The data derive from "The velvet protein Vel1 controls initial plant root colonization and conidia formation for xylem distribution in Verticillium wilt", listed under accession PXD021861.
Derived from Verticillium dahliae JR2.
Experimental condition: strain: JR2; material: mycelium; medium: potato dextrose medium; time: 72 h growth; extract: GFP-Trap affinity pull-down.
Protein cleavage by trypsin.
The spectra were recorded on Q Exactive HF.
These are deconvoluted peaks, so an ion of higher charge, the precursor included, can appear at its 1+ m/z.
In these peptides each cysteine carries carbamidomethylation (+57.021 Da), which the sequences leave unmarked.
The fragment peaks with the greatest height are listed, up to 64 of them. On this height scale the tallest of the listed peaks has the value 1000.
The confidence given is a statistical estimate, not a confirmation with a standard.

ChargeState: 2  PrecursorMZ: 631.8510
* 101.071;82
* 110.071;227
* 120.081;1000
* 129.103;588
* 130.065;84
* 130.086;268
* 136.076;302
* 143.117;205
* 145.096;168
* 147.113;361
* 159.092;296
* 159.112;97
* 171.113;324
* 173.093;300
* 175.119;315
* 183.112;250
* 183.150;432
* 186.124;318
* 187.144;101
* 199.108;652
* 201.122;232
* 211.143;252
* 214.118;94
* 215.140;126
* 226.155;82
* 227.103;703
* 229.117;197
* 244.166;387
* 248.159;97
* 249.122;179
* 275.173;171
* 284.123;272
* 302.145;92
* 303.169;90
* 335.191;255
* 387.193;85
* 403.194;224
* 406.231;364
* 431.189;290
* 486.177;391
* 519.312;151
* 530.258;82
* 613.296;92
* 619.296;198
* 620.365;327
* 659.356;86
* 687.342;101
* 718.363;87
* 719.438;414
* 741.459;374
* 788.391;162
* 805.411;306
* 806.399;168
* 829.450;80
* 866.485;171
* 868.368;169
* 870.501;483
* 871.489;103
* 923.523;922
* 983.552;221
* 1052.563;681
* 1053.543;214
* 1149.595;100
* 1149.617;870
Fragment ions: Imm-F (120.081), y1-H2O (129.103), y1-NH3 (130.086), y1 (147.113), a2 (183.150), b2 (211.143), y2 (248.159), int PEG (284.123), y3 (335.191), y4 (406.231), y5 (519.312), int PEGFV (530.258), y6 (620.365), y7 (719.438), y8 (866.485), y9 (923.523), y10 (1052.563), y11 (1149.617)
Call: LPEGFVTIASTK
Match probability: 99%
Modifications: none
Error: -3.4 ppm
Explained intensity: 43%
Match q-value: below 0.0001